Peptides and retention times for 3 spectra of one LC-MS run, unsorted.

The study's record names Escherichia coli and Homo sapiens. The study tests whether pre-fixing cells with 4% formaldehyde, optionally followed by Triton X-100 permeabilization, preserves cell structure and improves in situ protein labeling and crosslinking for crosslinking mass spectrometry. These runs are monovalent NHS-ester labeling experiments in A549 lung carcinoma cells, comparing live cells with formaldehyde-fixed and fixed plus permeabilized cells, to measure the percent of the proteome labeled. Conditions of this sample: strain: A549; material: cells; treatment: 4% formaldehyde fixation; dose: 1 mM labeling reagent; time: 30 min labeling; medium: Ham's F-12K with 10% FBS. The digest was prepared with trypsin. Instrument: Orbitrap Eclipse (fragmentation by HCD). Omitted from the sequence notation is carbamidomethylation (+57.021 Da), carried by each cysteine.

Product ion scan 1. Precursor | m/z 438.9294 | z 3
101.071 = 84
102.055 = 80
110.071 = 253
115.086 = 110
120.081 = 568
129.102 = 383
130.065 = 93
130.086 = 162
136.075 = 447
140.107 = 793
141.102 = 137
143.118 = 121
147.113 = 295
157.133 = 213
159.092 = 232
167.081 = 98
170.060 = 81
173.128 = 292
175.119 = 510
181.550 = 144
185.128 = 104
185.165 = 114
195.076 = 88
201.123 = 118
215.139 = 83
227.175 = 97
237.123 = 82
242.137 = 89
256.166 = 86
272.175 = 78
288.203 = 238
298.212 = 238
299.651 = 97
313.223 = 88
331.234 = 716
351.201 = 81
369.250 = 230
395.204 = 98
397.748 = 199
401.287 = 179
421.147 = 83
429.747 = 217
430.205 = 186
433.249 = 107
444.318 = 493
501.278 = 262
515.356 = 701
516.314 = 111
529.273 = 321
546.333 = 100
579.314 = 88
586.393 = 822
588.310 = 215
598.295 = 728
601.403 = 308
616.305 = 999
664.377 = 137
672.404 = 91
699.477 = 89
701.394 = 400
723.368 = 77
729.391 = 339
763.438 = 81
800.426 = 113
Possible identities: {"ERSGVSLAALK(+56.03)K": "90%"}
Peaks accounted for: 616.31: b6+, 586.39: y5+, 598.30: b6-H2O+, 331.23: y2+, 515.36: y4+, 444.32: y3+, 701.39: a7+, 129.10: y1-H2O+, 729.39: b7+, 529.27: b5+, 147.11: y1+, 173.13: int. SL-CO, 501.28: a5+, 298.21: int. LK(+56.03), 369.25: int. ALK(+56.03), 588.31: a6+, 157.13: int. LA-CO, 430.21: b4+, 130.09: y1-NH3+, 201.12: int. SL, 800.43: b8+, 185.13: int. LA, 299.65: b6-H2O++, 699.48: y6+, 313.22: y2-H2O+, 256.17: int. LAA, 102.06: a1+
Elution time: 67.7 minutes

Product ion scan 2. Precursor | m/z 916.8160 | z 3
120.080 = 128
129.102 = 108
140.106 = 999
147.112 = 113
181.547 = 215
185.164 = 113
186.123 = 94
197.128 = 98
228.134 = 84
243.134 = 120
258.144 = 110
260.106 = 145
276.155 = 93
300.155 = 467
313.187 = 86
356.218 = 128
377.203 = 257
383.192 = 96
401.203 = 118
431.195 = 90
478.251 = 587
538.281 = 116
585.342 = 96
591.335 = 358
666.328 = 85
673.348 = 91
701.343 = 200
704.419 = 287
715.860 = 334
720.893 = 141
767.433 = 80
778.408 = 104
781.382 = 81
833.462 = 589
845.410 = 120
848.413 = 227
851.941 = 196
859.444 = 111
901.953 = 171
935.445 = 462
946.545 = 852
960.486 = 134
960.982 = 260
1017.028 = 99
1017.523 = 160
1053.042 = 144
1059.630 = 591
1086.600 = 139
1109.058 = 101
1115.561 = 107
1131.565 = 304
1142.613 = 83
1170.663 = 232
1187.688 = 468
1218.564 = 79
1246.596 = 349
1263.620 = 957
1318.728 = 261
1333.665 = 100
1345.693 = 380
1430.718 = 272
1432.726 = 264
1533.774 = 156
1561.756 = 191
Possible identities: {"VIGMHYFSPVDK(+56.03)MQLLEIITTEK": "90%"}
Peaks accounted for: 946.55: y8+, 1059.63: y9+, 833.46: y7+, 478.25: y4+, 1187.69: y10+, 300.16: int. DK(+56.03), 935.45: b8+, 591.34: y5+, 1246.60: b11+, 715.86: b12++, 1131.57: b10+, 704.42: y6+, 1430.72: b12+, 1318.73: y11+, 377.20: y3+, 1170.66: y10-NH3+, 848.41: b7+, 701.34: b6+, 1561.76: b13+, 901.95: b15++, 260.11: int. MQ, 356.22: int. LLE, 120.08: immonium F, 243.13: int. LE, 845.41: b14++, 538.28: b5+, 147.11: y1+, 185.16: a2+, 258.14: y2-H2O+, 129.10: y1-H2O+, 197.13: int. PV, 585.34: y10-H2O++, 276.16: y2+, 673.35: a6+, 431.20: int. DK(+56.03)M, 781.38: b13++
Elution time: 203.8 minutes

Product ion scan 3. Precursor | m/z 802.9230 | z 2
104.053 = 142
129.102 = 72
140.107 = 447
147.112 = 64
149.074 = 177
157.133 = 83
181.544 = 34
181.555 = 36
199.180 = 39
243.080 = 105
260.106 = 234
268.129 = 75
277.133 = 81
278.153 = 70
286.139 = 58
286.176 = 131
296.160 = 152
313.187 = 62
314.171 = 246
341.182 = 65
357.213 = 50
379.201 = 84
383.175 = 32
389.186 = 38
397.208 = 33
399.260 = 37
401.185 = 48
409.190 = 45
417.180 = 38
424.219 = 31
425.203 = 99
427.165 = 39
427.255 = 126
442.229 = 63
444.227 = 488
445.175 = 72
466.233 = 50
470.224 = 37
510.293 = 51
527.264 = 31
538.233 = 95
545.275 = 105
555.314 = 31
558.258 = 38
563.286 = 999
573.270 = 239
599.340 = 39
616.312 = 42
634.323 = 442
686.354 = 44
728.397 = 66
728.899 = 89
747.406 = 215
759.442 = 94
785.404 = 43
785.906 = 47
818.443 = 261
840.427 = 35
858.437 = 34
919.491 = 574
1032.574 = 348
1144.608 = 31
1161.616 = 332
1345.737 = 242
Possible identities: {"MQK(+56.03)EITALAPSTMK": "90%"}
Peaks accounted for: 563.29: y5+, 919.49: y9+, 444.23: b3+, 634.32: y6+, 1032.57: y10+, 1161.62: y11+, 818.44: y8+, 314.17: int. K(+56.03)E, 1345.74: y12+, 573.27: b4+, 260.11: b2+, 747.41: y7+, 296.16: int. K(+56.03)E-H2O, 104.05: immonium M, 286.18: int. ITA, 427.26: int. K(+56.03)EI, 545.28: y5-H2O+, 243.08: b2-NH3+, 728.90: y13-H2O++ M+1, 379.20: y3+, 268.13: int. PST-H2O, 129.10: y1-H2O+, 278.15: y2+, 728.40: y13-H2O++, 147.11: y1+, 442.23: int. QK(+56.03)E, 313.19: int. QK(+56.03), 286.14: int. PST, 357.21: int. TALA, 466.23: y4+, 686.35: b5+, 616.31: y6-H2O+, 417.18: int. PSTM, 399.26: int. ITAL, 840.43: b7-H2O+, 858.44: b7+, 555.31: int. QK(+56.03)EI, 424.22: int. QK(+56.03)E-H2O
Elution time: 105.2 minutes